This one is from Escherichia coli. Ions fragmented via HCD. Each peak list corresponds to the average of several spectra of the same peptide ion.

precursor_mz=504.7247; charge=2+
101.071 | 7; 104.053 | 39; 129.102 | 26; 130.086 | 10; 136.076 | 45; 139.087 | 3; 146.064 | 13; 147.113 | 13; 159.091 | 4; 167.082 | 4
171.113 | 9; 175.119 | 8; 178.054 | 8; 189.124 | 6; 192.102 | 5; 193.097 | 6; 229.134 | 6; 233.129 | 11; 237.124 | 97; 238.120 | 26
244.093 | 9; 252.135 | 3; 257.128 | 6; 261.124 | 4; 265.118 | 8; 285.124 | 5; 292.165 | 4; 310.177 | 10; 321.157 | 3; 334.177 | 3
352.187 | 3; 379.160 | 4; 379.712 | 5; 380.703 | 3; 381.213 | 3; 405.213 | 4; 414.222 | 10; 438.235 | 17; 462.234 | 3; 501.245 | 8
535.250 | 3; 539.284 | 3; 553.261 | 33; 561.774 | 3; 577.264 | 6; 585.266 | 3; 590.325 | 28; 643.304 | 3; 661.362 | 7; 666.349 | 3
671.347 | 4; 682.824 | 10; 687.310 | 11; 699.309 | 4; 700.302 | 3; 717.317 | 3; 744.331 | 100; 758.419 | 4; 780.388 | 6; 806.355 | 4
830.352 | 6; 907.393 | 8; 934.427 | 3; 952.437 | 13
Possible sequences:
#1 TYGGEYYR: 99%
Chemical formula: C46H61N11O15; Theoretical neutral mass: 1007.4349 Da; Intensity explained: 41%; Bond coverage: 6 of 7; Order taken from the database: none
Ions assigned: 136.076 (immonium Y), 175.119 (y1), 237.124 (a2), 244.093 (internal GGE), 265.118 (b2), 321.157 (y2-NH3), 379.160 (b4), 501.245 (y3), 687.310 (y5), 744.331 (y6), 907.393 (y7)